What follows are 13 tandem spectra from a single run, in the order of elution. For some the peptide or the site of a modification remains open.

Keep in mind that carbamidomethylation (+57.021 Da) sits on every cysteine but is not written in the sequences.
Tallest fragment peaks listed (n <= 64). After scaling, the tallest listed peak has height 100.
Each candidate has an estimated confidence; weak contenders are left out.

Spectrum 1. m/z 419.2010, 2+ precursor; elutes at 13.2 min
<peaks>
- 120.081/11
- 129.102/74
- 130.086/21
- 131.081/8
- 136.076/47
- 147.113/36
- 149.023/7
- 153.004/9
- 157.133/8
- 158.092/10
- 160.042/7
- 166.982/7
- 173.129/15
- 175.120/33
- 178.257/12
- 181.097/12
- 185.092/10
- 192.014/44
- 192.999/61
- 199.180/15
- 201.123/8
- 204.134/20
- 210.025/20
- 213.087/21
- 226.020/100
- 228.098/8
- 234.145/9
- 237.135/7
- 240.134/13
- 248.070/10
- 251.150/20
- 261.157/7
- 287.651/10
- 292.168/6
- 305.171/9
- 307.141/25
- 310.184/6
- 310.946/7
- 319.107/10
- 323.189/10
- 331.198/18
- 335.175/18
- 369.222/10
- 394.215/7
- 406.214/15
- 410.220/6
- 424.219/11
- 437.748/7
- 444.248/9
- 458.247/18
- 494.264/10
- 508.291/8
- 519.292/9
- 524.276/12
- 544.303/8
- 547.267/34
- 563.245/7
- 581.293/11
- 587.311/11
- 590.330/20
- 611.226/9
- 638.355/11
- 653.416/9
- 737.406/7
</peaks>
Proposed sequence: SCALVCK
Estimated probability: 90%
PTMs: only the fixed ones | Calculated monoisotopic mass: 836.3884 Da | Precursor mass error: -1.2 ppm | Bonds covered: 5 of 6 | Protein: F-box/SPRY domain-containing protein 1 (Fbxo45, Q8K3B1)
Peak identities:
y_1-18 129.102
y_1-17 130.086
y_1 147.113
b_2 248.070
y_2 307.141
b_3 319.107
y_3 406.214
y_4 519.292
y_5 590.330

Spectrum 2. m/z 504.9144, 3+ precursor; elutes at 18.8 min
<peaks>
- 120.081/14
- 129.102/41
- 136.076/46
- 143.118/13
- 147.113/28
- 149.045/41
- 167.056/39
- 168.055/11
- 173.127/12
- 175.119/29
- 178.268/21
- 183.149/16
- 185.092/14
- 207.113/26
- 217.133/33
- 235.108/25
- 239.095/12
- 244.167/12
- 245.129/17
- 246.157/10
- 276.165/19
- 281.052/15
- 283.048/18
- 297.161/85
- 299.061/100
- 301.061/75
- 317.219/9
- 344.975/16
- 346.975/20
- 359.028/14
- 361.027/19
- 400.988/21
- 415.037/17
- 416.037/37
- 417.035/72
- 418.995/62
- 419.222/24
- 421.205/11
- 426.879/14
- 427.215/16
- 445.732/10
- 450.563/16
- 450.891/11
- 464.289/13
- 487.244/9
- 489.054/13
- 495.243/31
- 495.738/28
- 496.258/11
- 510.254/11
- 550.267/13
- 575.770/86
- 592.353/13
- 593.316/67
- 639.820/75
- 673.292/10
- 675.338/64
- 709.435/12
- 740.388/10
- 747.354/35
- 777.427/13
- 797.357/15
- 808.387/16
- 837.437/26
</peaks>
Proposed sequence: YAKMEAEREVMR
Estimated probability: 99%
PTMs: none | Calculated monoisotopic mass: 1511.7225 Da | Precursor mass error: -0.7 ppm | Bonds covered: 6 of 11 | Protein: Complexin-1 (Cplx1, P63040)
Peak identities:
imm. Y 136.076
y_1 175.119
a_2 207.113
b_2 235.108
y_10^3 426.879
y_10^3+i 427.215
y_7^2 445.732
y_11^3 450.563
y_8^2 510.254
y_9^2 575.770
y_10^2 639.820
y_11^2 675.338

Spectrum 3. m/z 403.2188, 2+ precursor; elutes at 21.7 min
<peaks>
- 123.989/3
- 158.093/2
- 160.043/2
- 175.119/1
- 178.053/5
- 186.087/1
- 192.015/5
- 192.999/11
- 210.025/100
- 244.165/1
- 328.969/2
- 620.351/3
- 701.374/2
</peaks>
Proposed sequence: NAGQIFR
Estimated probability: 90%
PTMs: none | Calculated monoisotopic mass: 804.4242 Da | Precursor mass error: -1.5 ppm | Bonds covered: 2 of 6 | Protein: Synaptojanin-1 (Synj1, Q8CHC4)
Peak identities:
a_2 158.093
y_1 175.119
b_2 186.087
y_5 620.351

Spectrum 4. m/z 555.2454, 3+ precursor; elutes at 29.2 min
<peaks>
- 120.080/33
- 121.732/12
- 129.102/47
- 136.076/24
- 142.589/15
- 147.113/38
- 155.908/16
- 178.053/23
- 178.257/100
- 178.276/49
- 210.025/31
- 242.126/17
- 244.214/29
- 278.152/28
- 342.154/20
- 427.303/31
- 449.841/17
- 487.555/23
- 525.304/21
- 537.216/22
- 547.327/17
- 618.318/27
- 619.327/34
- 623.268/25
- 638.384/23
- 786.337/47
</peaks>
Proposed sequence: FGHTFCKYSEEMK
Estimated probability: 90%
PTMs: only the fixed ones | Calculated monoisotopic mass: 1662.7170 Da | Precursor mass error: -1.6 ppm | Bonds covered: 5 of 12 | Protein: Transcriptional activator protein Pur-alpha (Pura, P42669)
Peak identities:
imm. F 120.080
y_1-18 129.102
imm. Y 136.076
y_1 147.113
y_2 278.152
b_3 342.154
y_5 623.268
y_6 786.337

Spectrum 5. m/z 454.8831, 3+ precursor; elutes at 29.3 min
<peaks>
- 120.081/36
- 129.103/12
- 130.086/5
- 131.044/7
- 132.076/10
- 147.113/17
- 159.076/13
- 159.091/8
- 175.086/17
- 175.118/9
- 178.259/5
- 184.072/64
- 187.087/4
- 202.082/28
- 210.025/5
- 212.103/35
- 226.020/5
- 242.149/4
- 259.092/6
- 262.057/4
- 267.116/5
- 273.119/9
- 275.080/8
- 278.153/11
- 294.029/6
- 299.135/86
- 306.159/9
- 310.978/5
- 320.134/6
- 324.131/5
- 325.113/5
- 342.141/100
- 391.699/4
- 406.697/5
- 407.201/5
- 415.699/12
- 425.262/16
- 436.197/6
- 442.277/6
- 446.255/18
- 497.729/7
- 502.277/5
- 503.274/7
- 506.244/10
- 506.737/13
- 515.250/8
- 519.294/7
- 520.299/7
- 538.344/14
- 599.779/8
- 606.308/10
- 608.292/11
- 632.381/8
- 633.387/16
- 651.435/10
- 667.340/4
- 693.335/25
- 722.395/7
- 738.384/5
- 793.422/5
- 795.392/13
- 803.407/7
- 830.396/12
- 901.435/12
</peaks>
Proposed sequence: FWQAHSGICTR
Estimated probability: 99%
PTMs: only the fixed ones | Calculated monoisotopic mass: 1361.6299 Da | Precursor mass error: -1.8 ppm | Bonds covered: 8 of 10 | Protein: Target of rapamycin complex subunit LST8 (Mlst8, Q9DCJ1)
Peak identities:
imm. F 120.081
imm. W 159.091
y_1 175.118
a_2 306.159
y_7-18^2 406.697
y_7-18^2+i 407.201
y_7^2 415.699
y_3 436.197
y_9-18^2 506.244
y_9-17^2 506.737
y_9^2 515.250
y_10-17^2 599.779
y_5 606.308
y_10^2 608.292
y_6 693.335
y_7 830.396
y_8 901.435

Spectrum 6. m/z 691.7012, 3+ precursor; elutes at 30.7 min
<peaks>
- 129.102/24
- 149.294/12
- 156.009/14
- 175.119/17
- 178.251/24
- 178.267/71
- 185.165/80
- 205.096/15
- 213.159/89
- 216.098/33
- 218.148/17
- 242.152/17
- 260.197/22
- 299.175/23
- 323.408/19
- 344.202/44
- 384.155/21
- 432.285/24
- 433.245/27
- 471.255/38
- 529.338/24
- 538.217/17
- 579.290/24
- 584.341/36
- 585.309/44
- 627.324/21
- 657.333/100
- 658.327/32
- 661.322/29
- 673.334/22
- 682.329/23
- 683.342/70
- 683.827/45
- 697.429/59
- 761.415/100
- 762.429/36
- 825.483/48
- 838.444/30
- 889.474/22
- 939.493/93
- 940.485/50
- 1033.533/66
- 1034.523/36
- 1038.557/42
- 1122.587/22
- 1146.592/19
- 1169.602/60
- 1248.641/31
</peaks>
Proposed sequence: KAAAELLQSQGSQAGGSQTLK
Estimated probability: 90%
PTMs: none | Calculated monoisotopic mass: 2072.0862 Da | Precursor mass error: -2.1 ppm | Bonds covered: 8 of 20 | Protein: Septin-6 (Septin6, Q9R1T4)
Peak identities:
y_1-18 129.102
y_2 260.197
b_5 471.255
b_6 584.341
b_7 697.429
y_8 761.415
b_8 825.483
y_9 889.474
y_11 1033.533

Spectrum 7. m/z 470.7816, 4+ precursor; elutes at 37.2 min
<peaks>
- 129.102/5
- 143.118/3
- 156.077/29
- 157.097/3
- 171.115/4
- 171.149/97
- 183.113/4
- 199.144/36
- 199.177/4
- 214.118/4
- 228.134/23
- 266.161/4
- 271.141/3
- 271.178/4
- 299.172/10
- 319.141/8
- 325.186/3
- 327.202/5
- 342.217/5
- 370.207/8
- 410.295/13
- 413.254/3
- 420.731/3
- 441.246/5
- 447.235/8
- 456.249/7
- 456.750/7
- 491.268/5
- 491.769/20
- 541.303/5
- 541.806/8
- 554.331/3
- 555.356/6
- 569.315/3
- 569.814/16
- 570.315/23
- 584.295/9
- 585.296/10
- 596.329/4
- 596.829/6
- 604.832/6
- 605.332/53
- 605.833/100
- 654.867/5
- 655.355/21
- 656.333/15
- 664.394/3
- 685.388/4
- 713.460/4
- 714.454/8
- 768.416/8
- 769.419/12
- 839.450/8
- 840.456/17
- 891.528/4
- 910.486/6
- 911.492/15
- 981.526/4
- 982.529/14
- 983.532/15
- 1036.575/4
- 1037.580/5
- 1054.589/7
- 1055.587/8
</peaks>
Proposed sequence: LGAALQVGEALVWTKPVK
Estimated probability: 60%
Not ruled out: something else, 40%
Peak identities:
y_1-18 129.102
a_2 143.118
b_2 171.115
b_6 554.331
y_5-17 555.356
y_11-17^2 605.833
b_9 839.450
b_10 910.486
Probable co-eluting peptide: VVAGVAAALAHKYH, charge 3, m/z 469.60; its peaks: y_1 156.077, b_2 199.144, y_2 319.141, b_4 327.202, y_3 447.235, y_4 584.295, y_6 768.416, y_9 981.526

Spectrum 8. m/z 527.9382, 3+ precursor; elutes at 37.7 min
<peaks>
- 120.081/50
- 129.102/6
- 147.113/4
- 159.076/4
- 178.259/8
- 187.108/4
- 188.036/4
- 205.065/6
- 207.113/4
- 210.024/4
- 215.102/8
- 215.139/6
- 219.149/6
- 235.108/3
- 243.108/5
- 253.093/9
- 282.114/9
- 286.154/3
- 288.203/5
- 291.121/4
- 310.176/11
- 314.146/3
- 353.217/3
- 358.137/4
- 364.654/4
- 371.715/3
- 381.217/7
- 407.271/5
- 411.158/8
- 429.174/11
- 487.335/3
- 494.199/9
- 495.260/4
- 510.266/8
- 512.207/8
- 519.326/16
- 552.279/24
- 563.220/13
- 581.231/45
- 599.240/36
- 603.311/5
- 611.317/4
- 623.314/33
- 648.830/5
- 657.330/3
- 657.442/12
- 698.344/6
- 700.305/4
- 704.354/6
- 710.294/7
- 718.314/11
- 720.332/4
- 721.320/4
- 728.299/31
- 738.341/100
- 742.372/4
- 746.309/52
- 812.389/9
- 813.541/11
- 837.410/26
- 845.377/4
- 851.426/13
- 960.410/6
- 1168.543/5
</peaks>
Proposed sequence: VWKNEINSTSTFR
Estimated probability: 90%
PTMs: none | Calculated monoisotopic mass: 1580.7947 Da | Precursor mass error: -1.2 ppm | Bonds covered: 8 of 12 | Protein: Jouberin (Ahi1, Q8K3E5)
Peak identities:
imm. F 120.081
b_2 286.154
y_4 510.266
y_5 611.317
y_11^2 648.830
b_5 657.330
y_6 698.344
b_12^2 704.354
y_7 812.389
y_10 1168.543

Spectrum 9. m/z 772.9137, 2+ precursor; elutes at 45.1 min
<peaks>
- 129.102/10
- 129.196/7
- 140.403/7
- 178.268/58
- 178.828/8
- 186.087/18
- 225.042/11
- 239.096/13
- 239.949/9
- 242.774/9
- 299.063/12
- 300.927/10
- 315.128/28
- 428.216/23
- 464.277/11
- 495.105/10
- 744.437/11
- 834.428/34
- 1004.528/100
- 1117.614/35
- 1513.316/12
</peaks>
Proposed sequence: GQELIGLMANSQKR
Estimated probability: 90%
PTMs: none | Calculated monoisotopic mass: 1543.8141 Da | Precursor mass error: -0.8 ppm | Bonds covered: 5 of 13 | Protein: Synaptosomal-associated protein 47 (Snap47, Q8R570)
Peak identities:
b_2 186.087
b_3 315.128
b_4 428.216
y_7 834.428
y_9 1004.528
y_10 1117.614

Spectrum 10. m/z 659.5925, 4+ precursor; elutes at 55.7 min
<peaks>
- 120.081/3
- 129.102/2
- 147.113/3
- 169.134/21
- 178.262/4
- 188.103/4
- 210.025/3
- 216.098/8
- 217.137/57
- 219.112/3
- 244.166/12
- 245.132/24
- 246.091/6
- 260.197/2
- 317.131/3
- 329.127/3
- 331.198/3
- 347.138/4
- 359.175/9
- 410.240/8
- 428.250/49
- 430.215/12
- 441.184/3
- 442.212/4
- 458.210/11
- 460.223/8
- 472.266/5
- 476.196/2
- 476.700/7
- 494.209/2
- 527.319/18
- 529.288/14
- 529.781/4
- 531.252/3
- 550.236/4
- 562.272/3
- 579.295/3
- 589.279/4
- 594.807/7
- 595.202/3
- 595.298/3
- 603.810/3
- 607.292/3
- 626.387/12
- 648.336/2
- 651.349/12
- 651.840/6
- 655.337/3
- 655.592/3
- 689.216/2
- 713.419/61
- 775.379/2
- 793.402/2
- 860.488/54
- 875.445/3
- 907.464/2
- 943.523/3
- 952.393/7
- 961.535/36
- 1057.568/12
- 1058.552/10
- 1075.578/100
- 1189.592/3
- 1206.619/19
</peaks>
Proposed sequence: CDLHRLEEGPPVTTVLTREDGLK
Estimated probability: 60%
Not ruled out: something else, 40%
Peak identities:
y_1-18 129.102
y_1 147.113
y_2 260.197
prec-17^4 655.337
prec-17^4+i 655.592
Probable co-eluting peptide: IMNTFSVVPSPK, charge 2, m/z 660.35; its peaks: y_2 244.166, b_2 245.132, y_3 331.198, b_3 359.175, y_4 428.250, b_4 460.223, y_5 527.319, b_5 607.292, y_6 626.387, y_7 713.419, y_8 860.488, y_9 961.535, y_10 1075.578, y_11 1206.619

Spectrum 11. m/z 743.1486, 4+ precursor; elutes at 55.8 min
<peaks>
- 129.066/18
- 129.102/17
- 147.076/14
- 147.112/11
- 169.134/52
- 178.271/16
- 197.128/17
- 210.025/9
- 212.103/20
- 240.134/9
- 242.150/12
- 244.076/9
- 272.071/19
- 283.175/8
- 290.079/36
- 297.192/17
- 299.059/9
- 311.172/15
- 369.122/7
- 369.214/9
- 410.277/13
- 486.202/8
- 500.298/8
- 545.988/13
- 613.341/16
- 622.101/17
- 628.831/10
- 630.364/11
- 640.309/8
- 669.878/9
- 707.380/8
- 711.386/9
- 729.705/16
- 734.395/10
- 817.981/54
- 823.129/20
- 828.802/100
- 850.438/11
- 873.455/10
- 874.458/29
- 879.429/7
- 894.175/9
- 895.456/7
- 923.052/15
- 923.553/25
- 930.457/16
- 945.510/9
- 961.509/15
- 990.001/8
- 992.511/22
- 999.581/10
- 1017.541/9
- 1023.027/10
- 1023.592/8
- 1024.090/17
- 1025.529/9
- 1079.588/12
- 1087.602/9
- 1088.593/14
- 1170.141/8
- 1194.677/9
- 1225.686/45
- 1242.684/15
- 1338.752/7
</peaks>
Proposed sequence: ECPVPNVQNSPIPAKLPEPVKASEAAVK
Estimated probability: 90%
PTMs: only the fixed ones | Calculated monoisotopic mass: 2968.5692 Da | Precursor mass error: -1.3 ppm | Bonds covered: 10 of 27 | Protein: AP2-associated protein kinase 1 (Aak1, Q3UHJ0)
Peak identities:
y_1-18 129.102
y_1 147.112
AAV internal 242.150
b_2-18 272.071
b_2 290.079
PAK internal 297.192
VPN internal 311.172
b_3-18 369.122
IPAK internal 410.277
b_4 486.202
y_10^2 500.298
y_12^2 613.341
PNVQNS internal 640.309
y_13^2 669.878
y_16^2 817.981
y_24^3 828.802
y_26^3 894.175
y_18^2 923.052
y_18^2+i 923.553
y_10 999.581
y_20^2 1023.592
y_20^2+i 1024.090
b_19-18^2 1025.529
y_21^2 1087.602
y_12 1225.686
y_24^2 1242.684
y_13 1338.752

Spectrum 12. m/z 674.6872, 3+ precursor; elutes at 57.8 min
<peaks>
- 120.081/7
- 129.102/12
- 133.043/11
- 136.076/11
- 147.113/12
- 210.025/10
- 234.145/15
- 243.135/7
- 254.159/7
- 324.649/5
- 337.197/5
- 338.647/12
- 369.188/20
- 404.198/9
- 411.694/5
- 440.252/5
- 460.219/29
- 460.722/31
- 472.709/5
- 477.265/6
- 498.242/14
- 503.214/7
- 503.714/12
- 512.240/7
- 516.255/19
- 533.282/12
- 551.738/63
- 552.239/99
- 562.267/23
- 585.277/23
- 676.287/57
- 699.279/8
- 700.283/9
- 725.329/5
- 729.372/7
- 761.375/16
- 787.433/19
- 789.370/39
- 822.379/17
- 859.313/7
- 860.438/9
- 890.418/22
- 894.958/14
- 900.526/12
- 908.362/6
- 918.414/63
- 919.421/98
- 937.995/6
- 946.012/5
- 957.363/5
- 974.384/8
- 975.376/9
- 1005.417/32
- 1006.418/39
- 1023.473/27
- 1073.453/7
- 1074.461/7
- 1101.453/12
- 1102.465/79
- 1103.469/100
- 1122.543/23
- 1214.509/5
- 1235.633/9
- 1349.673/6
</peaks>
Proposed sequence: MGVGRLDMYVLNPVKDSK
Estimated probability: 90%
PTMs: none | Calculated monoisotopic mass: 2021.0438 Da | Precursor mass error: -2.0 ppm | Bonds covered: 9 of 17 | Protein: Microtubule-associated protein 1A (Map1a, Q9QYR6)
Peak identities:
y_1-18 129.102
imm. Y 136.076
y_1 147.113
y_2 234.145
y_6^2 337.197
y_4 477.265
b_9^2 512.240
b_7 729.372
y_7 787.433
b_16^2 894.958
y_8 900.526
y_17^2 946.012
b_9 1023.473
b_10 1122.543
b_11 1235.633
b_12 1349.673

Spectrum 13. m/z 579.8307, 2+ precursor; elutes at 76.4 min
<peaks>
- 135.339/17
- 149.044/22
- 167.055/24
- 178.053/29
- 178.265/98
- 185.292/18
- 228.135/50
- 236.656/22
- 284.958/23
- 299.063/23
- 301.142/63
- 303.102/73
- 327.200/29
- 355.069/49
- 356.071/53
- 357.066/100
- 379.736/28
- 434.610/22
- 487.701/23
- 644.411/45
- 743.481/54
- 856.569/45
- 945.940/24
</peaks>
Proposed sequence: [+42.0106]-MELVEVLKR
Estimated probability: 90%
PTMs: acetylation on the N-terminus | Calculated monoisotopic mass: 1157.6478 Da | Precursor mass error: -0.8 ppm | Bonds covered: 3 of 8 | Protein: NADH dehydrogenase [ubiquinone] 1 alpha subcomplex subunit 12 (Ndufa12, Q7TMF3)
Peak identities:
b_2 303.102
y_5 644.411
y_6 743.481
y_7 856.569

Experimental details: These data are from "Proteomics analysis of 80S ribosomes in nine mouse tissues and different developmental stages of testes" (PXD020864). The biological source of the sample is Mus musculus. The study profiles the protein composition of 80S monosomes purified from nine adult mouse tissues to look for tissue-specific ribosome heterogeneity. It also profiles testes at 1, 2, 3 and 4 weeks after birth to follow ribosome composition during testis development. Experimental condition: material: brain; time: adult; extract: 80S ribosome (monosome) proteins. Digestion of the proteins employed trypsin. For these measurements the instrument was Orbitrap Fusion Lumos and fragmentation was done by HCD.